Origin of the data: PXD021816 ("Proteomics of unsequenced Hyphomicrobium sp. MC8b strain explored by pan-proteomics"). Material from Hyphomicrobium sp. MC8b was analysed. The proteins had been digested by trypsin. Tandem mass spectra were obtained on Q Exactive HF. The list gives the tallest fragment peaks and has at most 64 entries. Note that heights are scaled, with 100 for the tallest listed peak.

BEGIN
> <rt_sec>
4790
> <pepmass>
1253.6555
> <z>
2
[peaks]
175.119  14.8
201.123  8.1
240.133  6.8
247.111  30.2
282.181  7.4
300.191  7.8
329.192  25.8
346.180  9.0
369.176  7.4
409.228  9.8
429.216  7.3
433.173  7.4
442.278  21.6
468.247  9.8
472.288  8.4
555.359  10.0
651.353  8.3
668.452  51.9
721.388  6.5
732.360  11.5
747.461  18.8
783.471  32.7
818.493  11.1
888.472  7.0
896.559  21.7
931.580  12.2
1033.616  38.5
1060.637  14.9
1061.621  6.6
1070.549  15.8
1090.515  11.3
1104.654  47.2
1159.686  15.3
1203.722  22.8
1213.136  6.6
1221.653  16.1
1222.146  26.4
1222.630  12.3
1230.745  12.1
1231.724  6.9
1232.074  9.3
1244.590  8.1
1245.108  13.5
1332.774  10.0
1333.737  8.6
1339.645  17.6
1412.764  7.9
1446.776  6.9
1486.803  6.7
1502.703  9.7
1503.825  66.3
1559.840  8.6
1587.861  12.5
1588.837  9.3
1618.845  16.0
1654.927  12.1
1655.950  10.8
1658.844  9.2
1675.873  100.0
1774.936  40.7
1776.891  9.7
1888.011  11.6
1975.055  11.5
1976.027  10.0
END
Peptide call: VM[Oxidation]VGESLVGDGNEVAHIDLIIGPR 0.99
Modified residues: oxidation on M2 | Chemical formula: C108H180N30O36S | Calculated monoisotopic mass: 2505.2897 Da | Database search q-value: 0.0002 | Observed mass: 2505.296 Da | Residues the ladder does not order: V1-M2, G4-E5, G11-N12, G22-P23
Peak assignments:
175.119: y1
329.192: y3
442.278: y4
555.359: y5
668.452: y6
783.471: y7
896.559: y8
1033.616: y9
1104.654: y10
1203.722: y11
1332.774: y12
1503.825: y14
1618.845: y15
1675.873: y16
1774.936: y17
1888.011: y18
1975.055: y19
247.111: b2
346.180: b3
732.360: b7
1486.803: y14-NH3
1658.844: y16-NH3
282.181: b3-CH4SO
468.247: b5-CH4SO
1221.653: prec-CH4SO²⁺
201.123: internal-SL
300.191: internal-SLV
433.173: internal-M[Oxidation]VGE
1222.146: prec-CH4SO²⁺ 13C